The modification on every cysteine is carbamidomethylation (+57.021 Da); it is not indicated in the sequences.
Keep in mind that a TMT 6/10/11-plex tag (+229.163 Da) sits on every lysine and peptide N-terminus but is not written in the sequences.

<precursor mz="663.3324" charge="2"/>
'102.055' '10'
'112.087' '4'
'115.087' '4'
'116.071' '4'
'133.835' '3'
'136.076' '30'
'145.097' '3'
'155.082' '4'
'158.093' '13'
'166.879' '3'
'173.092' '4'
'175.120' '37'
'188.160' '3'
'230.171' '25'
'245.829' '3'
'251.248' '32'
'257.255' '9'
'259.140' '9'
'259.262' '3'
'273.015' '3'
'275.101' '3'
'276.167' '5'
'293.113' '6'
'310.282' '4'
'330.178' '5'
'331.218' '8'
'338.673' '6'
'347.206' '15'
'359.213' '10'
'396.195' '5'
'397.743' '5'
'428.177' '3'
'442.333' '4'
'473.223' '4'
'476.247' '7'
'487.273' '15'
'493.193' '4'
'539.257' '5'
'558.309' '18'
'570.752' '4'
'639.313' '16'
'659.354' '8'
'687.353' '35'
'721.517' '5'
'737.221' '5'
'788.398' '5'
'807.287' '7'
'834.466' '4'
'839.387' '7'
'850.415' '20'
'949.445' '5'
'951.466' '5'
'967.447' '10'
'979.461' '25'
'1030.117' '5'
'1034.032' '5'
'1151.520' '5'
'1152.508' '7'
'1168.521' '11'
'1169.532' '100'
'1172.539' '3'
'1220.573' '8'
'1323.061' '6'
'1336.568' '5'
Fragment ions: 175.120 y(1), 276.167 y(2), 347.206 y(3), 476.247 y(4), 639.313 y(5), 839.387 y(7), 967.447 y(8), 359.213 b(1), 487.273 b(2), 558.309 b(3), 687.353 b(4), 850.415 b(5), 979.461 b(6), 158.093 y(1)-NH3, 259.140 y(2)-NH3, 330.178 y(3)-NH3, 949.445 y(8)-H2O, 331.218 a(1), 659.354 a(4), 951.466 a(6), 145.097 internal AT-CO, 155.082 internal AT-H2O, 173.092 internal AT, 275.101 internal EY-H2O, 293.113 internal EY, 493.193 internal AEYE, 102.055 E immonium, 112.087 R-NH3 immonium, 136.076 Y immonium, 230.171 whole tag
Proposed peptide: EQAEYEATR - near certain
Mods: only the fixed ones
Molecular formula: C53[13C]4H89N14[15N]O21
Mass error: +3.1 ppm
Explained intensity: 56%
Cleavages seen: 8 of 8
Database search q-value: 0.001
Protein's organism: Mytilus galloprovincialis
Order not fixed by the main ion series: none

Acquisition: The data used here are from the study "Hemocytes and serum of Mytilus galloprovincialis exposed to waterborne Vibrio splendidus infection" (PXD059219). This one is from Mytilus galloprovincialis. The sample: run type: fraction series; material: hemocytes; tmt mix: 5 control and 5 Vibrio splendidus infected pools; fraction: high pH fraction 3. Proteins were digested with trypsin. The measurements were made on LTQ Orbitrap Elite.